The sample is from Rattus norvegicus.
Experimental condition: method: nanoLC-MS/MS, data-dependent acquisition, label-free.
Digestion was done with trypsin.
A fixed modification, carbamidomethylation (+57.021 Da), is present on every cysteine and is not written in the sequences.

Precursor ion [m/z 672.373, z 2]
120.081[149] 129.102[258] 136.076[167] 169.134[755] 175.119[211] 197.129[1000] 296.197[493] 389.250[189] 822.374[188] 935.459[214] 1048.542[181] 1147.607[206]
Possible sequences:
* PVVILCGTDTIR: confident
Mods: only the fixed ones
Monoisotopic mass: 1342.7279 Da
Matched intensity: 86%
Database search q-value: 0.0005
Annotated peaks: 175.12 (y1), 389.25 (y3), 822.37 (y7), 935.46 (y8), 1048.54 (y9), 1147.61 (y10), 197.13 (b2), 296.20 (b3), 169.13 (a2)